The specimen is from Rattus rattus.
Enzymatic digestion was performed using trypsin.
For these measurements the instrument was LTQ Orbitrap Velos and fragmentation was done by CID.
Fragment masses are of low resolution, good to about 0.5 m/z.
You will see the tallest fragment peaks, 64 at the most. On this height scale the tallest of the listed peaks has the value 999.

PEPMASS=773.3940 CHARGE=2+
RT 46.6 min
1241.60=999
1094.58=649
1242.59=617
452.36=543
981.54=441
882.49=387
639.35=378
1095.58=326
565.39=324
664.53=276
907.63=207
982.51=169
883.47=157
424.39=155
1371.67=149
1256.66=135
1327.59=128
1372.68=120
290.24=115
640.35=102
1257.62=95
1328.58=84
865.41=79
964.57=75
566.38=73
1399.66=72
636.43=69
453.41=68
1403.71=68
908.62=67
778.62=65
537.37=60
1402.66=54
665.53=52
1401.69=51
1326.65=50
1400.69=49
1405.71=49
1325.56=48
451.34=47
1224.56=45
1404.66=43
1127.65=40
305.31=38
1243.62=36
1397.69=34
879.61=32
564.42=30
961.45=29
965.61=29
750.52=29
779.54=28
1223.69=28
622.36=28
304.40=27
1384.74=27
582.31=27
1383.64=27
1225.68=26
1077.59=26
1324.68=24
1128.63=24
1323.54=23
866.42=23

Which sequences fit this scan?
(+304.21)-FLVNEGYEDR
Assignment confidence: 0.99

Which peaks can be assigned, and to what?
- 290.24: y2
- 424.39: a1
- 452.36: b1
- 453.41: b1 13C
- 537.37: a2
- 565.39: b2
- 566.38: b2 13C
- 582.31: y4
- 622.36: y5-NH3
- 636.43: a3
- 639.35: y5
- 640.35: y5 13C
- 664.53: b3
- 665.53: b3 13C
- 778.62: b4
- 779.54: b4 13C
- 865.41: y7-NH3
- 866.42: y7-NH3 13C
- 879.61: a5
- 882.49: y7
- 883.47: y7 13C
- 907.63: b5
- 908.62: b5 13C
- 964.57: b6
- 965.61: b6 13C
- 981.54: y8
- 982.51: y8 13C
- 1077.59: y9-NH3
- 1094.58: y9
- 1095.58: y9 13C
- 1127.65: b7
- 1128.63: b7 13C
- 1256.66: b8
- 1257.62: b8 13C
- 1371.67: b9
- 1372.68: b9 13C